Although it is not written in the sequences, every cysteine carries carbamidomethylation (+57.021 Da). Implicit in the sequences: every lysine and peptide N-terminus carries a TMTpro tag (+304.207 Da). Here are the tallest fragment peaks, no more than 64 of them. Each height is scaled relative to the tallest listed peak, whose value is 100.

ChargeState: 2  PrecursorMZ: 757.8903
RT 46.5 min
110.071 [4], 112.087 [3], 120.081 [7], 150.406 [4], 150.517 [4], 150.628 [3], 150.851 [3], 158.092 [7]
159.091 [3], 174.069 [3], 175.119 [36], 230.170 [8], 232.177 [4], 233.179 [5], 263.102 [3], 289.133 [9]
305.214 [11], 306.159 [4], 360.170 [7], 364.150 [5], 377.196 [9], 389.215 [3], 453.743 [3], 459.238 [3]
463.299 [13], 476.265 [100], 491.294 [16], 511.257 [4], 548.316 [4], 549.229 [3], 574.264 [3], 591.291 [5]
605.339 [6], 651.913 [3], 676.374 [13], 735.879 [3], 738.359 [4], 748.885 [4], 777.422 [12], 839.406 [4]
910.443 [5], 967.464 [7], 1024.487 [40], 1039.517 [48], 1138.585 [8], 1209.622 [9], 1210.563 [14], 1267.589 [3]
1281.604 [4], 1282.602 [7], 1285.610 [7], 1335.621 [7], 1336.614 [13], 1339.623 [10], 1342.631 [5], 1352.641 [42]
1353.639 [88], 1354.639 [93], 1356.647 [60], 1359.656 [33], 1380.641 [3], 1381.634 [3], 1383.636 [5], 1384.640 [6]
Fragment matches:
mz,ion
175.119,y1+ +R
306.159,y2+ +M
377.196,y3+ +A
476.265,y4+ +V
591.291,y5+ +D
738.359,y6+ +F
839.406,y7+ +T
910.443,y8+ +A
967.464,y9+ +G
1024.487,y10+ +G
491.294,b1+ +W
548.316,b2+ +G
605.339,b3+ +G
676.374,b4+ +A
777.422,b5+ +T
1039.517,b7+ +FD
1138.585,b8+ +V
1209.622,b9+ +A
158.092,y1-NH3+
289.133,y2-NH3+
360.170,y3-NH3+
459.238,y4-NH3+
574.264,y5-NH3+
463.299,a1+
748.885,precursor-H2O++
263.102,internal-FD
364.150,internal-TFD
112.087,immonium R-NH3
120.081,immonium F
159.091,immonium W
305.214,intact tag
Matches:
* WGGATFDVAMR (prob. 99%)
Modifications: only the fixed ones | Elemental formula: C62[13C]7H104N16[15N]2O18S | Mass error: -0.8 ppm | Share of listed intensity explained: 47% | Cleavages seen: 10 of 10 | Precursor neutral mass: 1513.766 Da | Termini: one end was not made by the enzyme

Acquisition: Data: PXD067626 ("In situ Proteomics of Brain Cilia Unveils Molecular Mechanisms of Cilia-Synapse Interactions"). Sample from Mus musculus. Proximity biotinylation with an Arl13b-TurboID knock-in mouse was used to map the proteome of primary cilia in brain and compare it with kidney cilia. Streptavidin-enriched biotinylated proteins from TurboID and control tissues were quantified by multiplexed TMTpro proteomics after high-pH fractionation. Conditions of this sample: extract: streptavidin-enriched biotinylated proteins; fraction: fraction 6. Peptides were generated by digestion with trypsin. The spectra were recorded with HCD fragmentation.